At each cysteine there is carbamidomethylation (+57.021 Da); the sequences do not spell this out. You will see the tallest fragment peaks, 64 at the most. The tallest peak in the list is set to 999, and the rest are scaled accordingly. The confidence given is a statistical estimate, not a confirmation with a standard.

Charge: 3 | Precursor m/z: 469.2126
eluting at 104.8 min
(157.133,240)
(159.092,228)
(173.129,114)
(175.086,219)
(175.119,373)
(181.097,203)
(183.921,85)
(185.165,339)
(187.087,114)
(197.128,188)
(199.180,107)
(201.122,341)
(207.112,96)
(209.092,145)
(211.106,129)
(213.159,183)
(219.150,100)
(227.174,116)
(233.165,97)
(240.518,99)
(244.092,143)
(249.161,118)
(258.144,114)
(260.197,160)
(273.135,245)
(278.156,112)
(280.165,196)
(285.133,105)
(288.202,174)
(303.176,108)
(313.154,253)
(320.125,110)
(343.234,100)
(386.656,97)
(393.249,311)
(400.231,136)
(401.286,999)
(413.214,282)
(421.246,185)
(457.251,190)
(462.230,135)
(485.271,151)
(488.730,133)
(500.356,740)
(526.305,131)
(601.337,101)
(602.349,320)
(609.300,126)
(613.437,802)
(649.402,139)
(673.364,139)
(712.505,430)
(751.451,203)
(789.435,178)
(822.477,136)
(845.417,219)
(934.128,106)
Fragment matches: {"Imm-W": 159.092, "y_3^2": 207.112, "y_2-H2O": 258.144, "a_2": 273.135, "y_3": 413.214, "y_8^2": 488.730, "y_4": 526.305, "y_5": 673.364, "y_7": 845.417}
Call: NWEMGDFIHEK (prob. 0.90)
Mods: none
Formula: C63H88N16O19S
Calculated mass: 1404.6132 Da
Share of listed intensity explained: 13%
Bond coverage: 5 of 10
Protein match: GMP synthase [glutamine-hydrolyzing] (guaA, O66601)
Probably co-isolated: EPVLVLIR, 2+, precursor 469.81. Ions: y_1 175.119, y_2 288.202, y_3 401.286, y_4 500.356, y_5 613.437, y_6 712.505

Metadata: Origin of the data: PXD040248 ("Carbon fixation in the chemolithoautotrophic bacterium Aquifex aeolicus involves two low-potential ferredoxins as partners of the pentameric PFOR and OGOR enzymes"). Species sampled: Aquifex aeolicus. Experimental condition: strain: VF5; material: cells; medium: SME mineral medium with thiosulfate under H2/CO2; time: late exponential phase; extract: total protein extract (5% SDS), S-Trap digestion. The proteins underwent trypsin digestion. Precursors were fragmented using HCD; instrument: Q Exactive.